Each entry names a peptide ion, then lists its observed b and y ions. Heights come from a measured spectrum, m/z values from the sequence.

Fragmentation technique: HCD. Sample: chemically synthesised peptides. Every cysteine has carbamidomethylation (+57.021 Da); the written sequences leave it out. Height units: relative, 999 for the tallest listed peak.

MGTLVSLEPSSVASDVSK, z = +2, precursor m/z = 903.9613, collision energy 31
147.113:274 [y1];
189.069:74 [b2];
234.145:363 [y2];
290.117:438 [b3];
333.213:61 [y3];
403.201:353 [b4];
440.225:37 [y9(2+)];
448.240:75 [y4];
488.751:63 [y10(2+)];
502.269:369 [b5];
535.272:505 [y5];
553.272:105 [y11(2+)];
589.301:114 [b6];
606.309:192 [y6];
609.814:50 [y12(2+)];
702.385:68 [b7];
705.378:138 [y7];
792.410:53 [y8];
831.428:26 [b8];
976.495:999 [y10];
1015.513:122 [b10];
1105.537:417 [y11];
1218.621:100 [y12];
1305.653:270 [y13];
1404.722:249 [y14]

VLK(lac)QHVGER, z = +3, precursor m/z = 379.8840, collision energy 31
175.119:232 [y1];
213.160:95 [b2];
230.629:8 [y4(2+)];
299.159:165 [y5(2+)];
304.162:75 [y2];
339.700:31 [b5(2+)];
361.183:363 [y3];
363.188:58 [y6(2+)];
413.276:26 [b3];
460.251:227 [y4];
463.246:999 [y7(2+)];
482.267:1 [b8(2+)];
519.788:777 [y8(2+)];
541.334:9 [b4];
597.310:428 [y5];
678.393:57 [b5];
725.369:400 [y6];
925.485:35 [y7]

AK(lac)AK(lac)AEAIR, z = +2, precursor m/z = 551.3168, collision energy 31
175.119:148 [y1];
272.160:575 [b2];
288.203:23 [y2];
343.198:193 [b3];
359.240:88 [y3];
380.222:18 [y6(2+)];
407.719:12 [b7(2+)];
415.740:14 [y7(2+)];
488.283:84 [y4];
515.798:97 [y8(2+)];
543.314:20 [b4];
559.320:314 [y5];
743.393:12 [b6];
759.436:342 [y6];
830.473:999 [y7];
1030.589:8 [y8]